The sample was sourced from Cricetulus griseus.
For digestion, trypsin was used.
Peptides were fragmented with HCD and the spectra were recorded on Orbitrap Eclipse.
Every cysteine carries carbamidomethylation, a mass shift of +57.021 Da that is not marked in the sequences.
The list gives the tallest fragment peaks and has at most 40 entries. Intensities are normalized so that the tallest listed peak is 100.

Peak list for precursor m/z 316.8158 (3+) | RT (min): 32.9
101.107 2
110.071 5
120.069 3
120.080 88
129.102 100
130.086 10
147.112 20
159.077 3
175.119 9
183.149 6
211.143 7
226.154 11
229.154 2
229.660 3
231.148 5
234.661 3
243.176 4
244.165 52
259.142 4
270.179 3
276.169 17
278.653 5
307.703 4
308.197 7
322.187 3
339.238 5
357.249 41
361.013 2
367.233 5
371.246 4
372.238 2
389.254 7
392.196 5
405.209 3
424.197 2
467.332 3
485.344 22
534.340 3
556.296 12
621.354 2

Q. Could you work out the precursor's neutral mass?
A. 947.426 Da [(m/z − 1.00728) × 3].

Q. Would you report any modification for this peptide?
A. Yes. To be listed: oxidation on M4.

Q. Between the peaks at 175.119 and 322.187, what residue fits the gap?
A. Gap: 147.068 | Match: phenylalanine (F) | Residue mass: 147.068

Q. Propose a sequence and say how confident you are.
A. TGSM[Oxidation]PHFR, probability 0.95

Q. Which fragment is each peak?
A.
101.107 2 unknown
110.071 5 Imm-H
120.069 3 unknown
120.080 88 Imm-F
129.102 100 unknown
130.086 10 unknown
147.112 20 unknown
159.077 3 b2
175.119 9 y1
183.149 6 unknown
211.143 7 unknown
226.154 11 unknown
229.154 2 unknown
229.660 3 unknown
231.148 5 unknown
234.661 3 unknown
243.176 4 unknown
244.165 52 unknown
259.142 4 unknown
270.179 3 unknown
276.169 17 unknown
278.653 5 y4²⁺
307.703 4 unknown
308.197 7 unknown
322.187 3 y2
339.238 5 unknown
357.249 41 unknown
361.013 2 unknown
367.233 5 unknown
371.246 4 unknown
372.238 2 unknown
389.254 7 unknown
392.196 5 y7-CH4SO²⁺
405.209 3 unknown
424.197 2 y7²⁺
467.332 3 unknown
485.344 22 unknown
534.340 3 unknown
556.296 12 y4
621.354 2 unknown

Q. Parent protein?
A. Chondroitin sulfate proteoglycan 4 (Cspg4, A0A9J7JMH9), residues 2078 to 2085 (other genes whose proteins hold it: 2).

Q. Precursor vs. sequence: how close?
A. m/z (calc) = 316.8167; error = -2.9 ppm.